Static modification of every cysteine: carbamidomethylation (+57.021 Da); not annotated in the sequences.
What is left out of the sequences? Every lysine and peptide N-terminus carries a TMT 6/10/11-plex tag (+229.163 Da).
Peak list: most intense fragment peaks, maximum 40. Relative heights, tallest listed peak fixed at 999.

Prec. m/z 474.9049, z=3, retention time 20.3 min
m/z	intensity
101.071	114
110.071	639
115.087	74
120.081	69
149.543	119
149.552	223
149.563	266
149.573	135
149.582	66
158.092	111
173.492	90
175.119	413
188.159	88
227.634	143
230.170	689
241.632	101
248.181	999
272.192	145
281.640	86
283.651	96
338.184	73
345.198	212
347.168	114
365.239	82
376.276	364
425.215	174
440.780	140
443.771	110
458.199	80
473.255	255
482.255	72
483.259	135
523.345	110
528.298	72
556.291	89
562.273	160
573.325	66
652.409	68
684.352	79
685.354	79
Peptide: DAGM[+15.9949]QLHSYR, probability 0.99
Explained intensity: 43% | Cleavages seen: 6 of 9 | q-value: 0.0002 | Observed mass: 1421.693 Da | Order not fixed by the main ion series: A2-G3, M4-L6
Matched peaks:
101.07	immonium Q
110.07	immonium H
158.09	y1-NH3
175.12	y1
230.17	cleaved tag
281.64	y4(2+)
338.18	y2
345.20	b1
425.22	y3
473.26	b3
556.29	b4-CH4SO
562.27	y4
684.35	b5-CH4SO

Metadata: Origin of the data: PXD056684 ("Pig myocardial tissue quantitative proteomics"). The sample is from Sus scrofa domesticus. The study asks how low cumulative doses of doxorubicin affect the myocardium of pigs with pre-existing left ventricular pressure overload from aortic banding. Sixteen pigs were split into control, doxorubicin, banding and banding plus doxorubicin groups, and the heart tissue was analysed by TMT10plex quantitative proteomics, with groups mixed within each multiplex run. Recorded for this sample: strain: Large White; material: myocardial tissue. Proteins were cut into peptides with trypsin. Mass spectrometer Orbitrap Fusion, fragmentation HCD.